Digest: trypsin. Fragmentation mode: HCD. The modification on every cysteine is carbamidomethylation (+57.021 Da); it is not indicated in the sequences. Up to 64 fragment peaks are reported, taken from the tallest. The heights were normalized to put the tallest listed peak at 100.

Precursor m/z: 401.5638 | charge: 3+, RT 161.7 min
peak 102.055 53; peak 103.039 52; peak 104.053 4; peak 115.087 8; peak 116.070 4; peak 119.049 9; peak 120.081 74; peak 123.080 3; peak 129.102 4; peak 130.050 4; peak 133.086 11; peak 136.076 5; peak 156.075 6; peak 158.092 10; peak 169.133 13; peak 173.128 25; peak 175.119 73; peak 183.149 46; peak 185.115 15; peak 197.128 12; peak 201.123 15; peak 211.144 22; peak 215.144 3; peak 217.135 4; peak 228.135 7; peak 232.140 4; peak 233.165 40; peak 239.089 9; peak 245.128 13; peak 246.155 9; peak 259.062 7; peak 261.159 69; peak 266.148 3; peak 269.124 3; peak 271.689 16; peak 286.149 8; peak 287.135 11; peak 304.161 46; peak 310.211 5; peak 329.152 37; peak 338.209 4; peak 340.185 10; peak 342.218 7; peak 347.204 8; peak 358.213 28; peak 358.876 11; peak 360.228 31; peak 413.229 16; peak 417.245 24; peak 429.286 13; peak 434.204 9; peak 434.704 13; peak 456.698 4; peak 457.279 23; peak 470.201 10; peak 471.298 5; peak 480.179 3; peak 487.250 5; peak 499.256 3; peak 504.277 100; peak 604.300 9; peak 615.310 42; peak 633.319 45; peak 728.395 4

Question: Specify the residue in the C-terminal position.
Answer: Arginine, R.

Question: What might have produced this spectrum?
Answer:
1. FLVPIESIER - near certain, 99%

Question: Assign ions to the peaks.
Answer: 102.055 [imm(E)] | 120.081 [imm(F)] | 158.092 [y1-NH3] | 169.133 [internal VP-CO] | 173.128 [internal SI-CO] | 175.119 [y1] | 183.149 [internal PI-CO] | 197.128 [internal VP] | 201.123 [internal SI] | 211.144 [internal PI] | 233.165 [a2] | 261.159 [b2] | 286.149 [y2-H2O] | 287.135 [y2-NH3] | 304.161 [y2] | 310.211 [internal LVP] | 340.185 [internal PIE] | 342.218 [b3-H2O] | 360.228 [b3] | 413.229 [y7-H2O 2+] | 417.245 [y3] | 429.286 [a4] | 457.279 [b4] | 487.250 [y4-NH3] | 504.277 [y4] | 615.310 [y5-H2O] | 633.319 [y5] | 728.395 [y6-H2O]

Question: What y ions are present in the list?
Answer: y1, y2, y3, y4 and y5.